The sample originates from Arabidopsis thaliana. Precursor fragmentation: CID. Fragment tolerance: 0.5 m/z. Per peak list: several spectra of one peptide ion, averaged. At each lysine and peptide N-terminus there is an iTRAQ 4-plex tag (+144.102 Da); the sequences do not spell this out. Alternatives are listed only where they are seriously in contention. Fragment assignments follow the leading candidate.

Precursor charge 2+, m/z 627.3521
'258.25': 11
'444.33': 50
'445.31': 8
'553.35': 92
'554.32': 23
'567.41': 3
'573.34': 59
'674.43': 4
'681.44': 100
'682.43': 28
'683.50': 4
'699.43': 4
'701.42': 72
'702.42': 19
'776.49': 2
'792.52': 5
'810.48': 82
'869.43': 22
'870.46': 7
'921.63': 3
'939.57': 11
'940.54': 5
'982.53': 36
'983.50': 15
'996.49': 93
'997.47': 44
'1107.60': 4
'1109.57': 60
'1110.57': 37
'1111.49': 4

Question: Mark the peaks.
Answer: 553.35: y5, 681.44: y7 +GA, 810.48: y8 +E, 939.57: y9 +E, 996.49: y10 +G, 258.25: b1 +L, 444.33: b3 +GE, 573.34: b4 +E, 701.42: b6 +GA, 869.43: b8 +PA, 982.53: b9 +I, 792.52: y8-H2O, 921.63: y9-H2O, 445.31: b3 13C, 554.32: y5 13C, 682.43: y7 13C, 702.42: b6 13C, 870.46: b8 13C, 940.54: y9 13C, 983.50: b9 13C, 997.47: y10 13C

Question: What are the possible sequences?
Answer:
1. LGEEGAPAIPR - 99%

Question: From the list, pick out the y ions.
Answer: y5, y7, y8, y9 and y10.